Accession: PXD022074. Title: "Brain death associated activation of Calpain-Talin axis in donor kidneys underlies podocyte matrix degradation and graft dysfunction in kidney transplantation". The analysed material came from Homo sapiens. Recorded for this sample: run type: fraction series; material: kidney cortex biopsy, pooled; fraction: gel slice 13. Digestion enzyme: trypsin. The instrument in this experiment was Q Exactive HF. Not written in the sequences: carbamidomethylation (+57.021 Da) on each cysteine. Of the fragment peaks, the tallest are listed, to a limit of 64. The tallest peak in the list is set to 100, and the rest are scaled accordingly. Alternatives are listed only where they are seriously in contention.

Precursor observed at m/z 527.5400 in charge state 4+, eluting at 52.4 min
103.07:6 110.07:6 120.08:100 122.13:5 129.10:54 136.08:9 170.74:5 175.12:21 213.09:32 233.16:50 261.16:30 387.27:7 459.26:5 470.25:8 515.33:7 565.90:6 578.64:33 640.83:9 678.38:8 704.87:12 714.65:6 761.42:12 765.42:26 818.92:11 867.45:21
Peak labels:
175.12  y1 +R
387.27  y3 +VI
515.33  y4 +Q
678.38  y5 +Y
765.42  y6 +S
640.83  y10++
704.87  y11++ +K
470.25  y11+++
761.42  y12++ +I
818.92  y13++ +D
867.45  y14++ +P
578.64  y14+++
261.16  b2 +FL
233.16  a2
213.09  int. PD
120.08  imm F
136.08  imm Y
Peptide call: FLIPDIKEEEKSYQVIR
How sure: 99%
Modified residues: none
Formula: C97H155N23O29
Error: -2.5 ppm
Bond coverage: 11 of 16
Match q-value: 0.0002
From protein: UDP-glucuronosyltransferase 3A1 (UGT3A1, Q6NUS8)
Organism: Homo sapiens
Observed mass: 2106.131 Da
Order taken from the database: F1-L2, E8-K11, V15-I16